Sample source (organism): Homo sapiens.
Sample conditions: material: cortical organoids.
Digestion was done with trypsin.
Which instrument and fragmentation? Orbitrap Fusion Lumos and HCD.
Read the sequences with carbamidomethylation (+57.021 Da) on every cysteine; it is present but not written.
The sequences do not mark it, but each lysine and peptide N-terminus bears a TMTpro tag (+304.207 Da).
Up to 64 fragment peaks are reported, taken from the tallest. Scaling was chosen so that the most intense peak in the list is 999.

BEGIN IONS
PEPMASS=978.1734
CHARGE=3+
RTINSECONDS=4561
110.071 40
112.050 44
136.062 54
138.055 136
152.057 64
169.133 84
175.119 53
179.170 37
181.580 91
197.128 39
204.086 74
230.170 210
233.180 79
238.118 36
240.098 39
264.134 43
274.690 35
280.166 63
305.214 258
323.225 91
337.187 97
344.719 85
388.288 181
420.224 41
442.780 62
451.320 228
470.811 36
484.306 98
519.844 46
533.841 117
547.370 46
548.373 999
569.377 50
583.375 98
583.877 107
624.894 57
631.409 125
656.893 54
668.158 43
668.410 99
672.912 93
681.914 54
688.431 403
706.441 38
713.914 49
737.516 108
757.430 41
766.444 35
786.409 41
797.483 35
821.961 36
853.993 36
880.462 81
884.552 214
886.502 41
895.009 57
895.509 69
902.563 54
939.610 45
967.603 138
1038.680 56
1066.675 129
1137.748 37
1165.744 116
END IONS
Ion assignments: 548.373 y2, 688.431 y4-H3PO4, 305.214 intact tag, 451.320 y1, 884.552 y6-H3PO4, 967.603 b3, 1066.675 b4, 631.409 y3-H3PO4, 533.841 b4^2, 1165.744 b5, 737.516 b1, 583.877 b5^2 iso1, 583.375 b5^2, 484.306 b3^2, 344.719 y4-H3PO4^2, 169.133 internal-PV-CO, 442.780 y6-H3PO4^2, 1038.680 a4, 656.893 b6^2, 713.914 b7^2, 939.610 a3, 757.430 b8^2, 786.409 y4, 197.128 internal-PV, 1137.748 a5, 274.690 y2^2
Candidate: KTEVVM[Oxidation]NSQQT[Phospho]PVGT[Phospho]PK
Assignment confidence: 98%
Modified residues: oxidation on M6, phosphorylation on T11 and phosphorylation on T15
Error: -0.5 ppm
Explained intensity: 60%
Backbone bonds with an ion: 10 of 16
Species: Homo sapiens
Stretches of unproven order: T2-E3, Q9-V13, G14-T15